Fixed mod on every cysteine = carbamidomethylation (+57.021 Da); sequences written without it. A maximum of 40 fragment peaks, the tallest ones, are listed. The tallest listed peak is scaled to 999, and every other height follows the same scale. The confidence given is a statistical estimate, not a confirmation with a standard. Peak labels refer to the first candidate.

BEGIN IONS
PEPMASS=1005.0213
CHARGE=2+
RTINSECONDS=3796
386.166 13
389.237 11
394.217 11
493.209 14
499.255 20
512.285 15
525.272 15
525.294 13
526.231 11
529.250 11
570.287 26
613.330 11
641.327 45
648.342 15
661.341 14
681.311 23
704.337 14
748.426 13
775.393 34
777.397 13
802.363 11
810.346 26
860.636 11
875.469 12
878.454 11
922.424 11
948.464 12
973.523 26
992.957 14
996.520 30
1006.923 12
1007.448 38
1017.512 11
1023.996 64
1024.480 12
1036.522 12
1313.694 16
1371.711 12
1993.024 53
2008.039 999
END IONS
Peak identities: y3+ +IEK 389.237, y6+ +ASN 661.341, y7+ +N 775.393, y9+ +VV 973.523, b7+ 922.424, b8-H2O+ 1017.512
Proposed peptides: {"MKEEQYLLVVNASNIEK with an M+1 precursor": "low", "MKEEEYLLVVNASNIEK": "very low"}

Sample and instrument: This one is from Flavobacterium johnsoniae. Sample conditions: medium: CYE medium. Digestion enzyme: trypsin. Note that the instrument was timsTOF Pro.